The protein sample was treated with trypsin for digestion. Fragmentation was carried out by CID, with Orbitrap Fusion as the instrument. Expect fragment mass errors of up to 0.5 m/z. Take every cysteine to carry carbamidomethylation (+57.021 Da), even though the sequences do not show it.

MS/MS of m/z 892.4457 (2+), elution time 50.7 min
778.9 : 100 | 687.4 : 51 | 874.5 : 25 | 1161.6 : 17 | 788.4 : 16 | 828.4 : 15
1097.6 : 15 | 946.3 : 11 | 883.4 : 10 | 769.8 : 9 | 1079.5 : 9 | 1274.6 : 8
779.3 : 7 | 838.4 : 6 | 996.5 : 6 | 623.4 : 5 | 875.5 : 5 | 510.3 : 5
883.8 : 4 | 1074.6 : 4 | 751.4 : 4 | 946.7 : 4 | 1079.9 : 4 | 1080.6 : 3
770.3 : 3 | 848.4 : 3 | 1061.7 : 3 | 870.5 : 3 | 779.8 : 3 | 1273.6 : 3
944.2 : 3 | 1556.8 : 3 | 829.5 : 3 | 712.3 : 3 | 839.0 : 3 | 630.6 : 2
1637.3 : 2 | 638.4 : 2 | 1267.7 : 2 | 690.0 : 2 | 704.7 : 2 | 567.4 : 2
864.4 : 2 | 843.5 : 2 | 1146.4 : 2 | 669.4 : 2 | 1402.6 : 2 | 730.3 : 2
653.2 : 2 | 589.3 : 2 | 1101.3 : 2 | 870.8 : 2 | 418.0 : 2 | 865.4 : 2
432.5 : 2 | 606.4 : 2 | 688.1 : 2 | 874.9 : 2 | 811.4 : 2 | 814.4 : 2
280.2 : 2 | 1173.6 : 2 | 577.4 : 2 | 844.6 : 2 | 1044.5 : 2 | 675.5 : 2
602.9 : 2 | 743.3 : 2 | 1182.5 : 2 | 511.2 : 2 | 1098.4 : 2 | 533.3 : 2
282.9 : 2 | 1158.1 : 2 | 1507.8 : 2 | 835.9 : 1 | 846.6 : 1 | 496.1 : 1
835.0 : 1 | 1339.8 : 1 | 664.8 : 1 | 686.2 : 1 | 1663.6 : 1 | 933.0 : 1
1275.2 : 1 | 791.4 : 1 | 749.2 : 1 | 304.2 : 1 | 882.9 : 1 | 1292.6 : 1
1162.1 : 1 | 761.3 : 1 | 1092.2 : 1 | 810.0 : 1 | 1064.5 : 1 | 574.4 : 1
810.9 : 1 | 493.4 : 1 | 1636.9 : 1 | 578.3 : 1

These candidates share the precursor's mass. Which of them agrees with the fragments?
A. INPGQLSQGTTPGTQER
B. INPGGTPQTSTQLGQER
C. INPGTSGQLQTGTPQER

Choose A, INPGQLSQGTTPGTQER. Matched b and y fragment ions: 19 for A, 10 for B and 13 for C.

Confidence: secure
Peak assignments: 510.3 is b(5) | 511.2 is b(5) M+1 | 623.4 is b(6) | 669.4 is y(6)-H2O | 687.4 is y(6) | 769.8 is y(15)-H2O++ | 778.9 is y(15)++ | 788.4 is y(7) | 838.4 is b(8) | 883.4 is precursor-H2O++ | 946.3 is y(9) | 996.5 is b(10) | 1074.6 is y(10) | 1079.5 is b(11)-H2O | 1097.6 is b(11) | 1161.6 is y(11) | 1274.6 is y(12) | 1556.8 is y(15)